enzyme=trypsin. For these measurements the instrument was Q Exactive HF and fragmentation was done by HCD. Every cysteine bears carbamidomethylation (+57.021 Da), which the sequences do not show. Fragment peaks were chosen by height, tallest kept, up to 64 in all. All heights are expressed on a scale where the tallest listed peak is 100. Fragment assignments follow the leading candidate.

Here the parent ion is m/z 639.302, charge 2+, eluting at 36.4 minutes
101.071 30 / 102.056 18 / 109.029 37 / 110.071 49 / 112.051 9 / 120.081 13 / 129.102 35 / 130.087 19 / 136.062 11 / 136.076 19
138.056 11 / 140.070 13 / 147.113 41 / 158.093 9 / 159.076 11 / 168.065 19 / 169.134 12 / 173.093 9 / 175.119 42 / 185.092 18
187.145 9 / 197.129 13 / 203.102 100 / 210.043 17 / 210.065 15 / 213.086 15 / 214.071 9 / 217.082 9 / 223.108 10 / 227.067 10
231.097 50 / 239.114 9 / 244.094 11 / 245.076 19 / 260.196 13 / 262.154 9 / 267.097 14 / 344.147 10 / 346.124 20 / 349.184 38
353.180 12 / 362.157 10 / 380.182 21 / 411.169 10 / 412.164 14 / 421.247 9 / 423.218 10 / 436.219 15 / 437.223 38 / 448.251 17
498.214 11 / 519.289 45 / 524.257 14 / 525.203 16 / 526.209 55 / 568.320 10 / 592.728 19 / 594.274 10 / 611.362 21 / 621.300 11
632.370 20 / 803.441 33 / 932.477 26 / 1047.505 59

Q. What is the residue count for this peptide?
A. 12 residues.

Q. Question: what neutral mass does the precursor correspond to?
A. M = (m/z − 1.00728) × 2 = 1276.589 Da.

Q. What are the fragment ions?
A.
y_1 175.119
y_2 262.154
y_3 349.184
y_4 448.251
y_5 519.289
y_6 632.370
y_8 803.441
y_9 932.477
y_10 1047.505
y_10^2 524.257
b_2 231.097
b_3 346.124
y_1-17 158.093
b_2-18 213.086
a_2 203.102
E immonium 102.056

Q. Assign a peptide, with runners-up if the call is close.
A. TEDEGNLAVSSR (confidence 0.99)